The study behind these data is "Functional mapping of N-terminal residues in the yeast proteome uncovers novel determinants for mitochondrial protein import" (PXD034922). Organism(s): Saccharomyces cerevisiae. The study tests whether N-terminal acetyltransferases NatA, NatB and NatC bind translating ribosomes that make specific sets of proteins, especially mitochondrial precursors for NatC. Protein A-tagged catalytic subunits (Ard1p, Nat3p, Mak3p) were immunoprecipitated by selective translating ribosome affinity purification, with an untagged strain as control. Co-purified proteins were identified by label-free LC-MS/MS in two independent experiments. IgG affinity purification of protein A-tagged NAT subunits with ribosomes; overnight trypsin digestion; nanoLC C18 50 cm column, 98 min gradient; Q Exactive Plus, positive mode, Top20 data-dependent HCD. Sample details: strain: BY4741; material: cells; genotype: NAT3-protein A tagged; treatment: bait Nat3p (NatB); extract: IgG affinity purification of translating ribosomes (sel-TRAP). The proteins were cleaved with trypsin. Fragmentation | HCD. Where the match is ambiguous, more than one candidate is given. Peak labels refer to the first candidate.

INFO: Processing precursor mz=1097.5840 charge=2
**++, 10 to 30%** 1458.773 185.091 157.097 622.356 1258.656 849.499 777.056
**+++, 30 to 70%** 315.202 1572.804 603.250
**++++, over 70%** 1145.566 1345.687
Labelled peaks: a(2) 157.097, b(2) 185.091, y(3) 315.202, b(6) 622.356, y(11) 1145.566, y(12) 1258.656, y(13) 1345.687, y(14) 1458.773, y(15) 1572.804
Leading candidate: SPPLNLNISLPTDLTSTDPAK
Est. probability: 90%
Modifications: none
Explained intensity: 83%
Backbone bonds with an ion: 7 of 20
Protein match: Protein NRD1 (NRD1, P53617)
Taxon: Saccharomyces cerevisiae
Measured neutral mass: 2193.153 Da
Order taken from the database: S1-P2, P3-L6, P11-D18, P19-K21